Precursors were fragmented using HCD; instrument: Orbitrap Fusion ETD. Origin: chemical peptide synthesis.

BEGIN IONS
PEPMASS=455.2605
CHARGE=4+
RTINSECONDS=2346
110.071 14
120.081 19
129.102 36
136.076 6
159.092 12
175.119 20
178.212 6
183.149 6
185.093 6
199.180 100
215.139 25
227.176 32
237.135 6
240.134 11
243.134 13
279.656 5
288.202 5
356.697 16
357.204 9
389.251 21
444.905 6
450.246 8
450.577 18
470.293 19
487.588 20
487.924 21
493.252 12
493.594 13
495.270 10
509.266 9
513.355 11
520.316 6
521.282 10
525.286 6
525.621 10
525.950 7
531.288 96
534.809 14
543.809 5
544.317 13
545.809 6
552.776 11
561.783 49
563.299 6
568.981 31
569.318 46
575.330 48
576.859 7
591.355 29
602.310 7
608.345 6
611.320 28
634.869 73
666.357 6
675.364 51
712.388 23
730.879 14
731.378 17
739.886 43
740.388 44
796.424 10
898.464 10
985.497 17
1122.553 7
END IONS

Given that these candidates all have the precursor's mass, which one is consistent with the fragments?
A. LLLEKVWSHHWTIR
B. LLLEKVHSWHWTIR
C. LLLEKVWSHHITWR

B

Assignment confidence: secure, 99%
Interpreted peaks: 110.071 H immonium | 159.092 W immonium | 175.119 y1 | 199.180 a2 | 215.139 internal TI | 227.176 b2 | 237.135 internal VH | 243.134 internal LE | 279.656 y4-NH3^2 | 288.202 y2 | 356.697 y5^2 | 357.204 y5^2 13C | 389.251 y3 | 450.577 y10^3 | 470.293 internal LEKV | 493.252 y7^2 | 493.594 y11^3 | 531.288 y12^3 | 552.776 y8-H2O^2 | 561.783 y8^2 | 568.981 y13^3 | 569.318 y13^3 13C | 575.330 y4 | 602.310 y9-H2O^2 | 611.320 y9^2 | 666.357 y10-H2O^2 | 675.364 y10^2 | 712.388 y5 | 730.879 y11-H2O^2 | 731.378 y11-NH3^2 | 739.886 y11^2 | 740.388 y11^2 13C | 796.424 y12^2 | 898.464 y6 | 985.497 y7 | 1122.553 y8